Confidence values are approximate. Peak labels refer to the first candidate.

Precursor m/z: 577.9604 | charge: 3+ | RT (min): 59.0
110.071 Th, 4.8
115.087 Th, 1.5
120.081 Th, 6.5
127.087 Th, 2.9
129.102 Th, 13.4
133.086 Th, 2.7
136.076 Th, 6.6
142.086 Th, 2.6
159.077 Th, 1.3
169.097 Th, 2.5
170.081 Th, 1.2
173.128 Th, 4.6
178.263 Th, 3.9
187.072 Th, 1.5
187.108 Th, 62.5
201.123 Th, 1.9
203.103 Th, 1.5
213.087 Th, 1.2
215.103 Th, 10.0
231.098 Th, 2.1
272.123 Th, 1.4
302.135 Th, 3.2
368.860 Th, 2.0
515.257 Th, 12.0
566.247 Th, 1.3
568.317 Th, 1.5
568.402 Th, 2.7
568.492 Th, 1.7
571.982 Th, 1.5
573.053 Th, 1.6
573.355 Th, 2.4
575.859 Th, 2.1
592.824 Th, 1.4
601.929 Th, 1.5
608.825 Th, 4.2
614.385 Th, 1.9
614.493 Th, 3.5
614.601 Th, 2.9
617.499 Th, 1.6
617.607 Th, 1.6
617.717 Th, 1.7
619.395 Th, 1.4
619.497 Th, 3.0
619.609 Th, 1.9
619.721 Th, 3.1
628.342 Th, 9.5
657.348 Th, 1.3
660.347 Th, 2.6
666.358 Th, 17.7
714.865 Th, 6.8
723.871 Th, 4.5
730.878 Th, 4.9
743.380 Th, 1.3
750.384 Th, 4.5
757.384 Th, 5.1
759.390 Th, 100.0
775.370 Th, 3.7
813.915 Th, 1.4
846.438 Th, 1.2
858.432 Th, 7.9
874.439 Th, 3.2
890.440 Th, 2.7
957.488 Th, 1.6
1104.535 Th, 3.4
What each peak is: y3+ +PDA 302.135, y5+ +GR 515.257, y6+ +L 628.342, y7+ +E 757.384, y8+ +T 858.432, y11++ +RAV 592.824, y12++ +F 666.358, y13++ +E 730.878, y14++ +G 759.390, b2+ +DV 215.103, b3+ +G 272.123, b7+ 775.370, b8+ +V 874.439, b10+ +TE 1104.535, y2-H2O+ 187.072, y12-H2O++ 657.348, y14-H2O++ 750.384, a2+ 187.108, VT-CO internal 173.128, VT internal 201.123, TE-CO internal 203.103, PD internal 213.087, TE internal 231.098, Imm-F 120.081
Top hit: DVGEFRAVTELGRPDA - very high, 99%
Mods: none | Molecular formula: C74H118N22O26 | Calculated monoisotopic mass: 1730.8588 Da | Protein: HLA class II histocompatibility antigen, DRB1 beta chain (HLA-DRB1, P01911) | Protein positions: 72-87 | Precursor neutral mass: 1730.859 Da | Residues the ladder does not order: D1-V2, R6-A7, G12-R13, P14-A16

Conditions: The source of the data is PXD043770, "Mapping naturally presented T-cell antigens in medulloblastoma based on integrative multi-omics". Sample species: Homo sapiens. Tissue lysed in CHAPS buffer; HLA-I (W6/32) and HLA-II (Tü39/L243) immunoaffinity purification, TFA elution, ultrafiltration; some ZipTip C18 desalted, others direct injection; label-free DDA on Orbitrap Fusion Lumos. Sample conditions: material: brain tumor tissue; clinical group: medulloblastoma; extract: HLA class II immunoprecipitation (Tü39 and L243). Enzyme: none (no digestion step). These are HCD spectra acquired on Orbitrap Fusion Lumos.